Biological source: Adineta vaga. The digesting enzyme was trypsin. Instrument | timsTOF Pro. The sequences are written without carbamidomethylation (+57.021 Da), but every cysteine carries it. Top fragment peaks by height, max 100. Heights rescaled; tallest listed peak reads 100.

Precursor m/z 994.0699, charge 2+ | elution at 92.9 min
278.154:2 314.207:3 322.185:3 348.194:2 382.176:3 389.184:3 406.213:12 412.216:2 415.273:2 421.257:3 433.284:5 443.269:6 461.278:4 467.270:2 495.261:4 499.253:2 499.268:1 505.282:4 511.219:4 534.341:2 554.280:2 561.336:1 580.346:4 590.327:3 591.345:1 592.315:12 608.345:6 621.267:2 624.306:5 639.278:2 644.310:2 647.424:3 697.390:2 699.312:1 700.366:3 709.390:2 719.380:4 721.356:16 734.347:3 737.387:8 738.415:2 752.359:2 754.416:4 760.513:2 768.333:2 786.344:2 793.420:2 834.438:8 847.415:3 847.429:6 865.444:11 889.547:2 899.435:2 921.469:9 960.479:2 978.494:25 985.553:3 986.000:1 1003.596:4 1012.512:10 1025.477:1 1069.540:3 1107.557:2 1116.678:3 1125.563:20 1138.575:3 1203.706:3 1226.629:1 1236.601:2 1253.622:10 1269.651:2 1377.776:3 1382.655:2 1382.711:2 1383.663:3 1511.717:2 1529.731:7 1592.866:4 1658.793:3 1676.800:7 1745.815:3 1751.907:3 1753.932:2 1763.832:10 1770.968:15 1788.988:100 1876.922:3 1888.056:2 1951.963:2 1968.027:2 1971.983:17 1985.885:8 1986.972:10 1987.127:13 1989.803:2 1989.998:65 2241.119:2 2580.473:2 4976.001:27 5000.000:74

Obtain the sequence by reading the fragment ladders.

The precursor ion at m/z 994.0699 carries charge 2+, so its neutral mass is 1986.125 Da.

Beginning at water plus a proton (19.018), read the y ions from the C-terminus:
y2 322.185: +303.167 = possibly F + R (order not shown)
y3 421.257: +99.072 = V
y4 534.341: +113.084 = L/I
y5 647.424: +113.083 = L/I
y6 760.513: +113.089 = L/I
y7 889.547: +129.034 = E
y8 1003.596: +114.049 = N
y9 1116.678: +113.082 = L/I
y10 1203.706: +87.028 = S
y12 1377.776: +174.070 = tentatively S + S
y14 1592.866: +215.090 = possibly N + T, or Q + S (order not shown)
y16 1788.988: +196.122 = possibly P + V (order not shown)
y17 1888.056: +99.068 = V
Subtract the last y ion from the whole peptide (MH+): 99.08 = V

Putting the steps together: VV<gap 196.122><gap 215.090><gap 174.070>SLNELLLV<gap 303.167>. This is not a full sequence. Read L as L or I.

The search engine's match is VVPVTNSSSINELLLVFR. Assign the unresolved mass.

PV accounts for the 196.122 gap (calc. 196.121).
TN accounts for the 215.090 gap (calc. 215.091).
SS accounts for the 174.070 gap (calc. 174.064).
FR accounts for the 303.167 gap (calc. 303.170).
Whole peptide: calculated 1986.115 Da, measured 1986.125.

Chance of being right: 0.99
Fragment matches:
322.185: y2
421.257: y3
534.341: y4
647.424: y5
760.513: y6
889.547: y7
1003.596: y8
1116.678: y9
1203.706: y10
1377.776: y12
1592.866: y14
1788.988: y16
1888.056: y17
697.390: b7
1770.968: y16-H2O
985.553: parent-NH3^2+
1987.127: parent
499.253: internal PVTNS